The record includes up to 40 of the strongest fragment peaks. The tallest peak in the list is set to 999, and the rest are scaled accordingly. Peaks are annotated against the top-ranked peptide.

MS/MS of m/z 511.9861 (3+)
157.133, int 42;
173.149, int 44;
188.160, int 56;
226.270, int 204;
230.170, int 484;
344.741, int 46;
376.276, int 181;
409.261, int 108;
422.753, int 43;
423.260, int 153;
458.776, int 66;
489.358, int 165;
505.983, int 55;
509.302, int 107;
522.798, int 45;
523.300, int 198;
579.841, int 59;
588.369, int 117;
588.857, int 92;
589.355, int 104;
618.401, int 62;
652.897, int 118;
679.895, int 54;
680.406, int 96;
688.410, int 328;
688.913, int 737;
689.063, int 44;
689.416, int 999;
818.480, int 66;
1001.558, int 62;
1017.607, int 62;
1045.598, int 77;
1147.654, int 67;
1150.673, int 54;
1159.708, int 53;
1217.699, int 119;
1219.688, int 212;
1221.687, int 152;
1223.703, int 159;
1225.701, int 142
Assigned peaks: 230.170 -> intact tag, 376.276 -> y1, 423.260 -> b3 2+, 458.776 -> b4 2+, 489.358 -> y2, 505.983 -> p-H2O 3+, 523.300 -> b5 2+, 579.841 -> b6 2+, 588.369 -> y6 2+, 618.401 -> y3, 818.480 -> y5, 1045.598 -> b5
Top candidate: (tmt)-EK(tmt)EAELK(tmt)
P(correct): 0.99
Error: -1.2 ppm
Residues whose order the peaks leave open: none

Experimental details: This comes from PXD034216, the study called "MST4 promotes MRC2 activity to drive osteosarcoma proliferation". Sample from Homo sapiens. Conditions of this sample: strain: SaOS-2; material: osteosarcoma cells; tmt mix: MST4 overexpression and empty vector control, three replicates each. Digestion of the proteins employed trypsin. Instrument: Orbitrap Fusion; fragmentation: HCD.